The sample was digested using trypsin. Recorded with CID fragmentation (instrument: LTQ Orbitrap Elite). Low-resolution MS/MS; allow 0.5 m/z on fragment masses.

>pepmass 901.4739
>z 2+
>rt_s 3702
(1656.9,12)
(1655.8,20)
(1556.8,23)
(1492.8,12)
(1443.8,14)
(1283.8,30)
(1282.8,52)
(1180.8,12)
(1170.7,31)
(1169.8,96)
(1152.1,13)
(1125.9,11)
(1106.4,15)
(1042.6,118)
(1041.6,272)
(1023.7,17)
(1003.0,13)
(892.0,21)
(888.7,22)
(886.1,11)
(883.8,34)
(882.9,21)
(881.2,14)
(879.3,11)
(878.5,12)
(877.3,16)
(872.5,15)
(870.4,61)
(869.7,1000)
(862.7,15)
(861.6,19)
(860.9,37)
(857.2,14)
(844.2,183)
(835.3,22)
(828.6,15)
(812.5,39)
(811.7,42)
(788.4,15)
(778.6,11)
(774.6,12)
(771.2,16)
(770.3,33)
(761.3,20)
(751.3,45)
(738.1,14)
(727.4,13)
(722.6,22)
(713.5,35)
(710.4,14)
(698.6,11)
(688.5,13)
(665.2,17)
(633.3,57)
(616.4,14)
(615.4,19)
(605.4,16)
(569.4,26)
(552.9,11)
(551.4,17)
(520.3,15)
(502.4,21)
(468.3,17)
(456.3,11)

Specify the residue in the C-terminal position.
Lysine, written K.

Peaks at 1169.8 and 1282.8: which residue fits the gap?
With a residue mass of 113.1, leucine or isoleucine (L/I) matches the gap of 113.0.

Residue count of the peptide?
Number of residues: 16.

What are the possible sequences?
DM[Oxidation]SGLLKPYSAYTLVK - 99%

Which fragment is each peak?
1041.6 y9; 1169.8 y10; 1282.8 y11; 844.2 y15^2; 633.3 b6; 761.3 b7; 1556.8 b14; 1655.8 b15; 1042.6 y9 isotope; 1170.7 y10 isotope; 1283.8 y11 isotope; 1656.9 b15 isotope

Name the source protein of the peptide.
Pyruvate carboxylase (pycA, A0AAX3H520), residues 710 to 725 (not unique: other genes encoding it, 1).